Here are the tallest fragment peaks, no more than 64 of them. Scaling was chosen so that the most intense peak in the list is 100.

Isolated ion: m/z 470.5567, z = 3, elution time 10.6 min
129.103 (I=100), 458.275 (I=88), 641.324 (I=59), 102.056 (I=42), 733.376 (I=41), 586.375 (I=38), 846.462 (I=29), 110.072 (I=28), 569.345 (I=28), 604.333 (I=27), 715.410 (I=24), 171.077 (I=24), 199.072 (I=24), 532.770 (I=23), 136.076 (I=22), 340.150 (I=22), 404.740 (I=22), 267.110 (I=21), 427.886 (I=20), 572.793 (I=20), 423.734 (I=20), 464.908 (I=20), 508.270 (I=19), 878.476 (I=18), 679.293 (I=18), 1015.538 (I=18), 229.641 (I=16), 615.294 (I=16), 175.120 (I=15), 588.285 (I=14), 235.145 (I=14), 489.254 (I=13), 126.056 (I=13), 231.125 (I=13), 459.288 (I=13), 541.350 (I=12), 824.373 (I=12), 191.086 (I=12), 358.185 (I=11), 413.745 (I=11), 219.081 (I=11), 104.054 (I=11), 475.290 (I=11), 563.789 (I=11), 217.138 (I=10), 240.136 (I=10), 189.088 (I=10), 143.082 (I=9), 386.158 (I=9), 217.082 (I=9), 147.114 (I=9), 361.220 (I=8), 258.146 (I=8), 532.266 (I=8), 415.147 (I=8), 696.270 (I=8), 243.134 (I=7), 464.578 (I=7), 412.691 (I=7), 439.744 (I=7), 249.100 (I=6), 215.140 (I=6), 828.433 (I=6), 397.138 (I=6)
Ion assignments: 147.11 y1 +K, 475.29 y4 +AKE, 604.33 y5 +E, 733.38 y6 +E, 846.46 y7 +L, 423.73 y7^2+, 489.25 y8^2+ +M, 532.77 y9^2+ +S, 217.08 b2 +ES, 129.10 y1-H2O, 258.15 y2-H2O, 358.19 y6-H2O^2+, 588.29 y10-H2O^2+, 199.07 b2-H2O, 415.15 b4-H2O, 102.06 a1, 189.09 a2, 104.05 imm. M
Possible identities:
  ESESMLEEAKEK | near certain, 99%
Modifications: none
Mass error: +6.4 ppm
Backbone bonds with an ion: 8 of 11
Source protein: Ribonuclease J (rnj, A0A8S0W4M4)
Position in protein: 494-505
Species: Acididesulfobacillus acetoxydans
Precursor neutral mass: 1408.648 Da
Likely interfering peptide: KHEHYEKPSVR/3 at m/z 470.58, with 175.12 y1, 361.22 y3, 458.28 y4, 532.27 b4, 715.41 y6, 824.37 b6, 878.48 y7, 1015.54 y8

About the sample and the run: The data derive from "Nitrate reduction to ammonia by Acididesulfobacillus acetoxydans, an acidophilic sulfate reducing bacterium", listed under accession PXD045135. Origin (species): Acididesulfobacillus acetoxydans. Sample details: strain: DSM 29876; material: cells; medium: anoxic basal medium with glycerol and yeast extract; time: mid-exponential phase; treatment: nitrate as electron acceptor (20 mM nitrate). Peptides were generated by digestion with trypsin. How were the spectra acquired? On Orbitrap Exploris 480, using HCD.